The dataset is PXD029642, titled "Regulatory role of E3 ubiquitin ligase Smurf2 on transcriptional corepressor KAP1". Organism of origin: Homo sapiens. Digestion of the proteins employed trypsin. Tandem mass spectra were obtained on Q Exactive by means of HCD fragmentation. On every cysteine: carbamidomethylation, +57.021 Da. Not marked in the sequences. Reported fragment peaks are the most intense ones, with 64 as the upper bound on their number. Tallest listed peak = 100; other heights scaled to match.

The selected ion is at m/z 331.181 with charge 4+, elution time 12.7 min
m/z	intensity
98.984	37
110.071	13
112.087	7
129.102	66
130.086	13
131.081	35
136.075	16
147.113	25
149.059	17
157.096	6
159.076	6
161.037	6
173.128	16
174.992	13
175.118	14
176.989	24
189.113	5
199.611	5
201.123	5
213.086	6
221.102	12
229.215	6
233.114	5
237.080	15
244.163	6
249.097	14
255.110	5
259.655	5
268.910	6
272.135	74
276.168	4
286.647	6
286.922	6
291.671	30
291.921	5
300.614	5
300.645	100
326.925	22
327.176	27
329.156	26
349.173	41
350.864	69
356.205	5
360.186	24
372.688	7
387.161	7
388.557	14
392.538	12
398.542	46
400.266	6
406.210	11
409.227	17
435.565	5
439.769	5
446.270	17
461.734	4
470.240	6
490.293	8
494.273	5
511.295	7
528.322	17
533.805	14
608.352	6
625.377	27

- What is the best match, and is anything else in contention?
  1) RDDRGPPQRPK [0.90]

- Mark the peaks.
  112.087 -> imm. R-NH3, 129.102 -> y(1)-H2O, 130.086 -> y(1)-NH3, 147.113 -> y(1), 233.114 -> b(6)+++, 244.163 -> y(2), 255.110 -> b(2)-NH3, 272.135 -> b(2), 300.645 -> b(5)++, 326.925 -> prec-NH3++++, 327.176 -> prec-NH3++++ M+1, 329.156 -> internal-DRG, 349.173 -> b(6)++, 350.864 -> y(9)+++, 360.186 -> b(9)+++, 387.161 -> b(3), 392.538 -> b(10)+++, 400.266 -> y(3), 461.734 -> b(8)++, 511.295 -> y(4)-NH3, 528.322 -> y(4), 608.352 -> y(5)-NH3, 625.377 -> y(5)